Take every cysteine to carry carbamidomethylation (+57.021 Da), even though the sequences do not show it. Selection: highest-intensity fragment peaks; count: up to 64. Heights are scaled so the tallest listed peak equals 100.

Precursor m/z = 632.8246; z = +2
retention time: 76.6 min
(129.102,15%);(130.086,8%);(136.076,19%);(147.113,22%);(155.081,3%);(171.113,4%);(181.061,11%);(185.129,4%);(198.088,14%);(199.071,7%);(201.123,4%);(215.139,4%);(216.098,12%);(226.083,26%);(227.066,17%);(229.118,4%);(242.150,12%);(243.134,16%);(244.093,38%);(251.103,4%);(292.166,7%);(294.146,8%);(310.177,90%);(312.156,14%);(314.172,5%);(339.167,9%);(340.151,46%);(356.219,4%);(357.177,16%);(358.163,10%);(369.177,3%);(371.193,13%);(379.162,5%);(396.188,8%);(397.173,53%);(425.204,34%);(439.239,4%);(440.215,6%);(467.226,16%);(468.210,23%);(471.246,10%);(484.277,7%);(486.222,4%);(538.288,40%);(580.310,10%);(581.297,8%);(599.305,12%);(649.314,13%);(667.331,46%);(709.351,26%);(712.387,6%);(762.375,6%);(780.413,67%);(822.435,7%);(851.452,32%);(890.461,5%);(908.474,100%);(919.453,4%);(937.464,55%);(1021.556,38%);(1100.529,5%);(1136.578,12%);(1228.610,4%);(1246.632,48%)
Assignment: QDLGALELDYK (confident, 99%)
Molecular formula: C56H89N13O20 | Calculated monoisotopic mass: 1263.6347 Da | Precursor mass error: -0.0 ppm | Backbone bonds with an ion: 10 of 10 | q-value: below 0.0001 | Neutral mass: 1263.635 Da | Order taken from the database: none
Fragment assignments:
129.10,y1-H2O
130.09,y1-NH3
136.08,imm(Y)
147.11,y1
171.11,internal LG
185.13,internal AL
201.12,internal DL-CO
215.14,internal LE-CO
216.10,a2
226.08,b2-H2O
227.07,b2-NH3
229.12,internal DL
242.15,internal LGA
243.13,internal LE
244.09,b2
292.17,y2-H2O
310.18,y2
314.17,internal ALE
339.17,b3-H2O
340.15,b3-NH3
356.22,internal LEL
357.18,b3
358.16,internal ELD
371.19,internal GALE
396.19,b4-H2O
397.17,b4-NH3
425.20,y3
467.23,b5-H2O
468.21,b5-NH3
471.25,internal LELD
538.29,y4
580.31,b6-H2O
581.30,b6-NH3
649.31,y5-H2O
667.33,y5
709.35,b7-H2O
780.41,y6
822.44,b8-H2O
851.45,y7
890.46,y8-H2O
908.47,y8
937.46,b9-H2O
1021.56,y9
1100.53,b10-H2O
1136.58,y10

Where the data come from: Sample details: organism: Cuerna striata; material: spermatostyles (pooled from several males); extract: SDS-PAGE gel slice, in-gel tryptic digest; fraction: gel slice 2. enzyme=trypsin. The peptides were measured on Orbitrap Fusion Lumos.